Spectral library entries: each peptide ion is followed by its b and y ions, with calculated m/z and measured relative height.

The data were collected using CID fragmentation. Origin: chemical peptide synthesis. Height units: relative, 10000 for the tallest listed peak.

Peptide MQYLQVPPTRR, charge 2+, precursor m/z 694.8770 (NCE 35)
626.373(10000) (y5+); 664.312(6157) (b5+)
423.170(5762) (b3+); 1214.635(4504) (b10+)
565.327(3992) (y9++); 260.106(3694) (b2+)
363.224(2983) (y6++); 536.254(2632) (b4+)
763.381(2472) (b6+); 629.357(1830) (y10++)
725.442(1566) (y6+); 529.320(1486) (y4+)
853.500(1461) (y7+); 1129.648(858) (y9+)
483.796(781) (y8++); 427.254(746) (y7++)
966.584(729) (y8+); 860.433(602) (b7+)
313.690(551) (y5++); 331.220(481) (y2+)
432.268(425) (y3+); 957.486(306) (b8+)
1058.534(209) (b9+); 1257.706(24) (y10+)

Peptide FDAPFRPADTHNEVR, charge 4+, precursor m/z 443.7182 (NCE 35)
503.923(10000) (y13+++); 378.193(4990) (y6++)
542.266(4910) (y14+++); 480.244(4312) (y12+++)
263.103(1523) (b2+); 509.243(577) (b9++)
334.140(521) (b3+); 755.379(481) (y6+)
755.381(481) (y13++); 517.273(384) (y4+)
519.752(382) (y9++); 274.187(342) (y2+)
500.229(262) (b13+++); 398.871(214) (y10+++)
719.863(211) (y12++); 685.318(210) (b12++)
628.296(154) (b11++); 870.406(144) (y7+)
419.200(143) (b11+++); 327.670(116) (y5++)
447.893(100) (y11+++); 403.230(64) (y3+)
671.337(61) (y11++); 799.373(61) (b14++)
367.685(56) (b6++); 734.362(48) (b6+)
175.119(48) (y1+); 435.707(41) (y7++)
416.211(37) (b7++); 457.214(35) (b12+++)
559.767(34) (b10++); 346.837(32) (y9+++)
431.193(26) (b4+); 654.332(18) (y5+)
471.225(16) (y8++); 578.261(16) (b5+)
252.465(15) (y6+++); 533.251(15) (b14+++)
451.730(15) (b8++); 314.486(15) (y8+++)
597.802(14) (y10++); 202.119(4) (y3++)
902.452(2) (b8+); 831.415(2) (b7+)
941.444(1) (y8+); 1038.496(1) (y9+)

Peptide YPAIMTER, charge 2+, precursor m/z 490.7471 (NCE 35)
409.215(10000) (y7++); 720.371(5894) (y6+)
536.250(4683) (y4+); 649.334(2556) (y5+)
261.123(1409) (b2+); 445.245(1306) (b4+)
817.424(1234) (y7+); 332.160(1095) (b3+)
405.209(858) (y3+); 576.285(291) (b5+)
806.375(221) (b7+); 175.119(184) (y1+)
304.162(142) (y2+); 360.689(96) (y6++)
677.333(39) (b6+); 325.171(25) (y5++)
268.628(14) (y4++)

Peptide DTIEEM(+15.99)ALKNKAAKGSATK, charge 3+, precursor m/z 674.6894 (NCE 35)
846.951(10000) (y16++); 662.383(7197) (y7+)
903.493(5176) (y17++); 733.420(5156) (y8+)
782.430(4487) (y15++); 938.478(2942) (b18++)
644.391(2671) (y13++); 717.909(2467) (y14++)
806.324(2212) (b7+); 780.409(2156) (b14++)
608.872(1798) (y12++); 463.251(1772) (y5+)
887.954(1492) (b17++); 591.346(1471) (y6+)
552.330(1334) (y11++); 488.283(1255) (y10++)
581.276(1133) (b10++); 367.214(1013) (y8++)
808.919(936) (b15++); 645.324(861) (b11++)
919.408(745) (b8+); 975.558(735) (y10+)
716.361(732) (b13++); 459.209(607) (b4+)
1161.546(535) (b10+); 217.082(466) (b2+)
1289.641(465) (b11+); 588.251(464) (b5+)
861.515(351) (y9+); 735.287(338) (b6+)
1103.653(330) (y11+); 852.435(309) (b16++)
330.166(303) (b3+); 431.261(299) (y9++)
406.230(285) (y4+); 1047.503(225) (b9+)
248.160(202) (y2+); 296.177(117) (y6++)
680.842(116) (b12++); 319.198(80) (y3+)
1216.737(76) (y12+); 1287.774(73) (y13+)
1431.715(62) (b13+); 524.255(21) (b9++)
1360.678(6) (b12+)

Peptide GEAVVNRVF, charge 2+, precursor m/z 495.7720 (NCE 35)
413.233(10000) (b8++); 634.367(8062) (y5+)
825.458(6982) (b8+); 535.299(4141) (y4+)
357.177(3257) (b4+); 363.698(2585) (b7++)
166.086(2445) (y1+); 726.389(2336) (b7+)
258.108(2268) (b3+); 456.245(2200) (b5+)
402.740(1589) (y7++); 733.436(1527) (y6+)
804.473(1272) (y7+); 187.071(1033) (b2+)
265.155(843) (y2+); 421.256(578) (y3+)
570.288(202) (b6+); 367.221(200) (y6++)
467.261(72) (y8++); 317.687(64) (y5++)
268.153(1) (y4++)

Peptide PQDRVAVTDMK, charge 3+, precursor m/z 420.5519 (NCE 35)
491.751(10000) (b9++); 278.153(3511) (y2+)
517.769(1753) (y9++); 383.714(726) (b7++)
581.798(450) (y10++); 334.180(358) (b6++)
147.113(276) (y1+); 557.271(211) (b10++)
226.119(185) (b2+); 434.238(177) (b8++)
667.352(171) (b6+); 596.315(166) (b5+)
197.094(160) (y3++); 382.205(154) (y7++)
494.228(133) (y4+); 766.421(112) (b7+)
393.180(111) (y3+); 497.247(104) (b4+)
593.296(93) (y5+); 341.146(86) (b3+)
460.255(71) (y8++); 249.127(71) (b4++)
298.661(60) (b5++); 982.495(52) (b9+)
664.333(34) (y6+); 297.152(22) (y5++)
247.618(18) (y4++); 867.468(14) (b8+)
763.402(12) (y7+)

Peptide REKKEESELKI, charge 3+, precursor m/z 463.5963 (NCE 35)
565.296(10000) (b9++); 629.344(7051) (b10++)
508.754(4060) (b8++); 414.246(1903) (b3+)
373.281(1689) (y3+); 400.717(1274) (b6++)
271.674(1021) (b4++); 260.197(822) (y2+)
336.195(694) (b5++); 542.341(640) (b4+)
286.151(617) (b2+); 444.233(596) (b7++)
552.319(526) (y9++); 589.356(509) (y5+)
718.398(399) (y6+); 488.271(386) (y8++)
847.441(331) (y7+); 1129.585(235) (b9+)
800.426(163) (b6+); 1016.501(153) (b8+)
671.383(134) (b5+); 132.102(124) (y1+)
502.324(114) (y4+); 616.840(99) (y10++)
1103.631(22) (y9+); 187.144(22) (y3++)
975.536(9) (y8+); 207.627(9) (b3++)

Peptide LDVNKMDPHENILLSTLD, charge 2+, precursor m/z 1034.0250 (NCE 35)
816.392(10000) (b7+); 816.924(10000) (b14++)
1251.658(7344) (y11+); 967.506(4631) (b17++)
910.964(1840) (b16++); 1017.546(1600) (y9+)
860.440(1514) (b15++); 1519.757(1171) (b13+)
760.382(1092) (b13++); 1406.673(1068) (b12+)
1632.841(851) (b14+); 701.365(786) (b6+)
1179.546(771) (b10+); 888.504(538) (y8+)
1366.685(481) (y12+); 703.840(478) (b12++)
661.377(397) (y6+); 1050.504(371) (b9+)
1497.725(368) (y13+); 683.846(353) (y12++)
870.435(334) (y15++); 548.293(314) (y5+)
1293.589(271) (b11+); 570.325(256) (b5+)
435.209(233) (y4+); 813.414(204) (y14++)
1154.605(196) (y10+); 442.230(192) (b4+)
774.461(166) (y7+); 913.445(140) (b8+)
647.298(86) (b11++); 1719.873(80) (b15+)
1625.820(76) (y14+); 590.277(72) (b10++)
626.333(60) (y11++); 577.806(43) (y10++)
348.177(28) (y3+); 1739.863(28) (y15+)
749.366(24) (y13++); 328.187(22) (b3+)

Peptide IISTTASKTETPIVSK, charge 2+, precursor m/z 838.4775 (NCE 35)
725.393(10000) (y14++); 874.488(7002) (y8+)
1089.615(6831) (y10+); 543.350(4316) (y5+)
1160.652(3982) (y11+); 1133.605(3503) (b11+)
1002.583(3149) (y9+); 1442.810(3093) (b14+)
644.398(2632) (y6+); 1449.780(2462) (y14+)
773.440(2146) (y7+); 1032.557(1984) (b10+)
1343.742(1899) (b13+); 1261.700(1837) (y12+)
681.877(1621) (y13++); 333.213(1527) (y3+)
781.935(1484) (y15++); 802.467(1478) (b8+)
903.515(1085) (b9+); 631.354(749) (y12++)
672.374(672) (b13++); 587.340(628) (b6+)
1362.747(602) (y13+); 1529.842(584) (b15+)
615.832(467) (b12++); 765.425(437) (b15++)
580.830(411) (y11++); 674.372(365) (b7+)
721.909(364) (b14++); 446.297(285) (y4+)
314.207(243) (b3+); 1230.658(223) (b12+)
545.311(199) (y10++); 516.303(181) (b5+)
415.255(154) (b4+); 567.306(140) (b11++)
234.145(84) (y2+); 452.261(61) (b9++)
1562.864(9) (y15+)

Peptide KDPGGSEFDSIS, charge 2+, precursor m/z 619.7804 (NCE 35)
567.259(10000) (b11++); 1020.427(1786) (b10+)
995.432(1351) (y10+); 510.717(950) (b10++)
933.395(729) (b9+); 818.368(567) (b8+)
671.299(527) (b7+); 1133.511(383) (b11+)
244.129(357) (b2+); 542.257(339) (b6+)
455.225(230) (b5+); 219.134(161) (y2+)
697.304(137) (y6+); 421.193(116) (y4+)
784.336(114) (y7+); 398.203(109) (b4+)
467.201(102) (b9++); 898.379(91) (y9+)
841.357(83) (y8+); 306.166(72) (y3+)
341.182(39) (b3+); 1110.459(32) (y11+)
409.688(30) (b8++); 336.153(3) (b7++)

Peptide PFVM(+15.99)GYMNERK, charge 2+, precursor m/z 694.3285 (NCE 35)
897.425(10000) (y7+); 572.268(9839) (y9++)
1044.460(7627) (y8+); 677.340(6250) (y5+)
645.802(5308) (y10++); 245.128(4790) (b2+)
621.276(4771) (b10++); 1143.529(3806) (y9+)
491.232(3774) (b4+); 344.197(3396) (b3+)
303.214(3242) (y2+); 546.299(2881) (y4+)
1085.443(2566) (b9+); 840.403(2356) (y6+)
522.734(1906) (y8++); 711.317(1129) (b6+)
548.254(1086) (b5+); 842.358(1055) (b7+)
432.257(717) (y3+); 1241.544(696) (b10+)
449.216(464) (y7++); 1290.597(351) (y10+)
420.705(334) (y6++); 956.400(314) (b8+)
339.174(73) (y5++)